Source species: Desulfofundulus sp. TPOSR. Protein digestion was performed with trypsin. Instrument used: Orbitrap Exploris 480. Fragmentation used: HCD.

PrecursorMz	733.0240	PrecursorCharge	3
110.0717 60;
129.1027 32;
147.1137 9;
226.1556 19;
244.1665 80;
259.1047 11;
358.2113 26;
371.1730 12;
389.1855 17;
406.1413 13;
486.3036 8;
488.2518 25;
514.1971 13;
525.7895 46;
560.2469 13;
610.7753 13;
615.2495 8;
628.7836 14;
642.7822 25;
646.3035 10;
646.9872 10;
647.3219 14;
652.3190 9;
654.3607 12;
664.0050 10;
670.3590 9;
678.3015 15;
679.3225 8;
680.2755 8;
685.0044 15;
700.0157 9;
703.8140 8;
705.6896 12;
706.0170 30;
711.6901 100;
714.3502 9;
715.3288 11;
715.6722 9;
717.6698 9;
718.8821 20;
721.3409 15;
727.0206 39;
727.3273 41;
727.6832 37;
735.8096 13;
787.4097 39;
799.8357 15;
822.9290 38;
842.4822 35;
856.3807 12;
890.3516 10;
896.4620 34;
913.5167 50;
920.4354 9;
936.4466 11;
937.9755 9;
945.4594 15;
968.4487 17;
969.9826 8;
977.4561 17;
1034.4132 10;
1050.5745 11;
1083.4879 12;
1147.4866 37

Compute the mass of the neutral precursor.
It is 2196.050 Da, since (m/z − 1.00728) × 3 gives that value.

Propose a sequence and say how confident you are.
GSNM(ox)FAHESGIHADGALKNPK
Probability correct: 99%

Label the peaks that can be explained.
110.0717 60 imm(H);
129.1027 32 y1-H2O;
147.1137 9 y1;
226.1556 19 y2-H2O;
244.1665 80 y2;
259.1047 11 b3;
358.2113 26 y3;
371.1730 12 n/a;
389.1855 17 n/a;
406.1413 13 b4;
486.3036 8 y4;
488.2518 25 n/a;
514.1971 13 n/a;
525.7895 46 y10²⁺;
560.2469 13 b6-CH4SO;
610.7753 13 n/a;
615.2495 8 n/a;
628.7836 14 n/a;
642.7822 25 b12²⁺;
646.3035 10 n/a;
646.9872 10 y18³⁺;
647.3219 14 y18³⁺+i;
652.3190 9 n/a;
654.3607 12 y13²⁺;
664.0050 10 n/a;
670.3590 9 n/a;
678.3015 15 b13²⁺;
679.3225 8 n/a;
680.2755 8 n/a;
685.0044 15 y19³⁺;
700.0157 9 n/a;
703.8140 8 n/a;
705.6896 12 n/a;
706.0170 30 n/a;
711.6901 100 precursor-CH4SO³⁺;
714.3502 9 n/a;
715.3288 11 n/a;
715.6722 9 n/a;
717.6698 9 n/a;
718.8821 20 y14²⁺;
721.3409 15 n/a;
727.0206 39 precursor-H2O³⁺;
727.3273 41 n/a;
727.6832 37 n/a;
735.8096 13 b14²⁺;
787.4097 39 y15²⁺;
799.8357 15 b16²⁺;
822.9290 38 y16²⁺;
842.4822 35 y8;
856.3807 12 b17²⁺;
890.3516 10 b8;
896.4620 34 y17²⁺;
913.5167 50 y9;
920.4354 9 b18²⁺;
936.4466 11 n/a;
937.9755 9 n/a;
945.4594 15 n/a;
968.4487 17 b19-H2O²⁺;
969.9826 8 y18²⁺;
977.4561 17 b19²⁺;
1034.4132 10 b10;
1050.5745 11 y10;
1083.4879 12 b11-CH4SO;
1147.4866 37 b11